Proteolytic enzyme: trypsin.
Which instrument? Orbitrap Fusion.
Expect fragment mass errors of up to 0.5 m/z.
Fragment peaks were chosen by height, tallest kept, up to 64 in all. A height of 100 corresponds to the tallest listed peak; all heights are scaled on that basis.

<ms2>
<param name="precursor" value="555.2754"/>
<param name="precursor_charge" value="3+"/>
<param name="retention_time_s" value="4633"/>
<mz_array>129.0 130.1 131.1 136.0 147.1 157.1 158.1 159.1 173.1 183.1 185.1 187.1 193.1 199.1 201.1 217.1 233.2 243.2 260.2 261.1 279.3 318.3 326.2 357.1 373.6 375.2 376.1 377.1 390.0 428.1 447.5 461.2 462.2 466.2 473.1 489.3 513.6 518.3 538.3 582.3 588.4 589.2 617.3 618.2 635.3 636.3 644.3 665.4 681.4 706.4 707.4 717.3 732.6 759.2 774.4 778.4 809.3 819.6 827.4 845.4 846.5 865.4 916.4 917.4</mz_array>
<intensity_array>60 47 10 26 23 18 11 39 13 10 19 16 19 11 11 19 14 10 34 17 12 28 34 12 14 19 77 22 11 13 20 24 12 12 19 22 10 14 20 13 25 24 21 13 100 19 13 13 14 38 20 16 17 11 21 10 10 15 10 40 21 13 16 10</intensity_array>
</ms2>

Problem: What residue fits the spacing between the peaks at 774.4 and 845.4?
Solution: The residue mass of alanine (A) is 71.0, which matches the gap of 71.0.

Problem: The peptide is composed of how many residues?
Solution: The peptide is 14 residues long.

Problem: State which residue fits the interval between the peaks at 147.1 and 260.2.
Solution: A difference of 113.1 is observed; it matches leucine or isoleucine (L/I), residue mass 113.1.

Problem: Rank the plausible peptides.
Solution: STHFDWALAPYDIK (99%)

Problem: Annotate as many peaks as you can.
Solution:
ion	m/z
y1	147.1
y2	260.2
y3	375.2
y4	538.3
y5	635.3
y5++	318.3
y6	706.4
b3	326.2
b6	774.4
b7	845.4
y1-H2O	129.0
y2-NH3	243.2
y5-H2O	617.3
b7-H2O	827.4
immonium Y	136.0
immonium W	159.1
y5 13C	636.3
y6 13C	707.4
b7 13C	846.5

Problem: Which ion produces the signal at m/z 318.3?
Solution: m/z 318.3 is identified as y5++, representing the last 5 residues (PYDIK), charge 2+.

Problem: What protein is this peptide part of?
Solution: Argininosuccinate lyase (argH, A0QYS5), residues 27 to 40.